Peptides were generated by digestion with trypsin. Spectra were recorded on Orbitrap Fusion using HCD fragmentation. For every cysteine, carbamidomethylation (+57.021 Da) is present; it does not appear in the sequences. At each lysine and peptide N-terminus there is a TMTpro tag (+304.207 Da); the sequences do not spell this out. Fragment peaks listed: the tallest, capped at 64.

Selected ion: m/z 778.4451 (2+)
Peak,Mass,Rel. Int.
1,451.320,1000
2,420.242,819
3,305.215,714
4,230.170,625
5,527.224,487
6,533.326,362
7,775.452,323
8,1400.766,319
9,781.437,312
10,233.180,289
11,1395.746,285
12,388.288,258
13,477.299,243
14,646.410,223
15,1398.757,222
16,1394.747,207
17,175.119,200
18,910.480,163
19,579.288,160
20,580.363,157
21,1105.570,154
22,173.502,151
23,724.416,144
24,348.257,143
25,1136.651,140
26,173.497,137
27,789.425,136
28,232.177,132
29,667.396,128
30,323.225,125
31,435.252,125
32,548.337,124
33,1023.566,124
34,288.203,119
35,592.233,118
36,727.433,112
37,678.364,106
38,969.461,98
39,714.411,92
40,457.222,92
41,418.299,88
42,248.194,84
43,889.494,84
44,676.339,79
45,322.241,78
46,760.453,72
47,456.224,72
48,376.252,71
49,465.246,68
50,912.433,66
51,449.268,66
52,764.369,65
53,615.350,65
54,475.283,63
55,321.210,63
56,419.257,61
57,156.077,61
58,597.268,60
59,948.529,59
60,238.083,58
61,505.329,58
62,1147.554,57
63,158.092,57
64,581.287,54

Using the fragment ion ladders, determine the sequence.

Precursor m/z = 778.4451, charge = 2+, neutral mass = 1554.876 Da.

Beginning at water plus a proton (19.018), read the y ions from the C-terminus:
y1 451.320: +432.302 = K(+304.21)
y2 580.363: +129.043 = E
y3 667.396: +87.033 = S
y4 724.416: +57.020 = G
y5 781.437: +57.021 = G
y6 910.480: +129.043 = E
y7 1023.566: +113.086 = L/I
y8 1136.651: +113.085 = L/I
Going from the last y ion to the whole peptide (MH+): 419.23 = D with the terminal +304.21

Series: b; read from: N-terminus; start: a proton (1.007):
b1 420.242: +419.235 = D with the terminal +304.21
b2 533.326: +113.084 = L/I
b3 646.410: +113.084 = L/I
b4 775.452: +129.042 = E
b ion 889.494: +114.042 = perhaps N, or G + G
b ion 1105.570: +216.076 = possibly D + T, or E + S (order not shown)
Remainder from the last b ion to MH+ minus water: 432.30 = K(+304.21)

Peptide: DILEGGSEK | calculated mass: 1554.875 Da. The steps do not tell L from I, so the letters chosen there are not shown by the ladders.

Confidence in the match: 99%
Assigned peaks:
305.215	whole tag
420.242	b1
451.320	y1
505.329	a2
533.326	b2
580.363	y2
646.410	b3
667.396	y3
724.416	y4
775.452	b4
781.437	y5
889.494	b6
910.480	y6
1023.566	y7
1105.570	b8
1136.651	y8